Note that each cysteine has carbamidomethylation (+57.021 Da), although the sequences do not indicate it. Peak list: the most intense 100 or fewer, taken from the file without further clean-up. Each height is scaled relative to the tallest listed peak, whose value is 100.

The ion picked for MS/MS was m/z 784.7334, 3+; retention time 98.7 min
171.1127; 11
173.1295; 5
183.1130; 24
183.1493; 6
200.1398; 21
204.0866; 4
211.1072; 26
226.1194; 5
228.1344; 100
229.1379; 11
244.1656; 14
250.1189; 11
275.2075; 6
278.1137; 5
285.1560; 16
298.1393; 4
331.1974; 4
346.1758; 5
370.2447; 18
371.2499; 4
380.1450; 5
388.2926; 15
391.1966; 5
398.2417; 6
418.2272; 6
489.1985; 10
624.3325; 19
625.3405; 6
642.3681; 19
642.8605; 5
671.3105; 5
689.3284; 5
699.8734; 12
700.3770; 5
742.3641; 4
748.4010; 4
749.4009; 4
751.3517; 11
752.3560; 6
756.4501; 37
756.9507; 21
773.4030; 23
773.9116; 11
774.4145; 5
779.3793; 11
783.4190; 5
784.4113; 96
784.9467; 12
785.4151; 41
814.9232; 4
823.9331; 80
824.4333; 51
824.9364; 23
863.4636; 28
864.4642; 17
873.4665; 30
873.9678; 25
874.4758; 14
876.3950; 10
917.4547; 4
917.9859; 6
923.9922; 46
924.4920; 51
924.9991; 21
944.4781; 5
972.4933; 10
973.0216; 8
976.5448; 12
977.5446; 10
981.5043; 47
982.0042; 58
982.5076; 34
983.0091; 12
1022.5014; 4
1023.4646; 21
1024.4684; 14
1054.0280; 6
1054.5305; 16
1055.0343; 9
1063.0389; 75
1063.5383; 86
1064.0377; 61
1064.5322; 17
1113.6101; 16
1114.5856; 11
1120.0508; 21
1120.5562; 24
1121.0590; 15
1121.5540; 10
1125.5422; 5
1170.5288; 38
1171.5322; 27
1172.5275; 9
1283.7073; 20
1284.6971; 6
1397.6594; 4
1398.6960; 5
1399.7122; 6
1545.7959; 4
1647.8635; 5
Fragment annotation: y2 +KK (275.2075) | y3 +L (388.2926) | y7 (863.4636) | y8 +I (976.5448) | y9 +H (1113.6101) | y11 +GL (1283.7073) | y11^2+ (642.3681) | y12^2+ +D (699.8734) | y13 +F (1545.7959) | y13^2+ (773.4030) | y14^2+ +T (823.9331) | y15^2+ +V (873.4665) | y16^2+ +T (923.9922) | y17^2+ +D (981.5043) | y18^2+ +Y (1063.0389) | y19^2+ +N (1120.0508) | b2 +LN (228.1344) | b3 +Y (391.1966) | y14-H2O^2+ (814.9232) | y17-H2O^2+ (972.4933) | y18-H2O^2+ (1054.0280) | y18-NH3^2+ (1054.5305) | b2-NH3 (211.1072) | b4-NH3 (489.1985) | a2 (200.1398) | int GL (171.1127) | int NY-CO (250.1189) | int NY (278.1137) | int YDT (380.1450) | b2 isotope (229.1379) | y12^2+ isotope (700.3770) | y13^2+ isotope (773.9116) | y13^2+ 2nd isotope (774.4145) | y14^2+ isotope (824.4333) | y14^2+ 2nd isotope (824.9364) | y7 isotope (864.4642) | y15^2+ isotope (873.9678) | y15^2+ 2nd isotope (874.4758) | y16^2+ isotope (924.4920) | y16^2+ 2nd isotope (924.9991) | y8 isotope (977.5446) | y17^2+ isotope (982.0042) | y17^2+ 2nd isotope (982.5076) | y17^2+ 3rd isotope (983.0091) | y18-NH3^2+ isotope (1055.0343) | y18^2+ isotope (1063.5383) | y18^2+ 2nd isotope (1064.0377) | y18^2+ 3rd isotope (1064.5322) | y19^2+ isotope (1120.5562) | y19^2+ 2nd isotope (1121.0590) | y19^2+ 3rd isotope (1121.5540)
Candidate peptides:
* LNYDTVTFDGLHISLCDLKK: confident, 99%
Molecular formula: C105H166N26O33S
Backbone bonds with an ion: 14 of 19

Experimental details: Derived from Homo sapiens. Recorded for this sample: strain: U2OS; treatment: hydroxyurea; time: 24 h; extract: His10-SUMO-2 conjugate purification (denaturing). Digestion protease: trypsin. The data were collected using HCD fragmentation.